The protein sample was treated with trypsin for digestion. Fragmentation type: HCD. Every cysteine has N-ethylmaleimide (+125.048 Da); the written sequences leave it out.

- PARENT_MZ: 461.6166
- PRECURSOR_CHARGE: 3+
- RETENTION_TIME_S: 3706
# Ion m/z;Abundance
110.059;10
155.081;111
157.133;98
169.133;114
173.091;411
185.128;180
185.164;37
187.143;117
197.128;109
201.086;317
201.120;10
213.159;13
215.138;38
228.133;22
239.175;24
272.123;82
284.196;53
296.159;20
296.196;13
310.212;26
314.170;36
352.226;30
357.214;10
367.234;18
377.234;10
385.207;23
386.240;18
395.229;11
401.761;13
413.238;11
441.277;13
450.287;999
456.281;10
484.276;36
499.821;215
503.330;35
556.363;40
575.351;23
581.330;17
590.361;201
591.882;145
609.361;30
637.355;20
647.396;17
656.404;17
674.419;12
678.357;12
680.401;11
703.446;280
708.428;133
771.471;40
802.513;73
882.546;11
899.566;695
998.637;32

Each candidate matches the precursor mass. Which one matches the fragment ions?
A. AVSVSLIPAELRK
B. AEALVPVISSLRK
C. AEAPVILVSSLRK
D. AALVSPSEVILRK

AEALVPVISSLRK, option B.

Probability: 99%
Fragment matches: 157.133 -> int AL-CO, 169.133 -> int VP-CO, 173.091 -> a2, 185.128 -> int AL, 185.164 -> int LV-CO, 197.128 -> int VP, 201.086 -> b2, 213.159 -> int LV, 272.123 -> b3, 284.196 -> int ALV, 296.159 -> int EAL-H2O, 296.196 -> int VPV, 310.212 -> int LVP, 314.170 -> int EAL, 352.226 -> y6++, 357.214 -> a4, 385.207 -> b4, 401.761 -> y7++, 413.238 -> int EALV, 441.277 -> y8-H2O++, 450.287 -> y8++, 456.281 -> a5, 484.276 -> b5, 499.821 -> y9++, 503.330 -> y4, 556.363 -> y10++, 581.330 -> b6, 590.361 -> y5, 591.882 -> y11++, 647.396 -> y12-H2O++, 656.404 -> y12++, 680.401 -> b7, 703.446 -> y6, 802.513 -> y7, 882.546 -> y8-NH3, 899.566 -> y8, 998.637 -> y9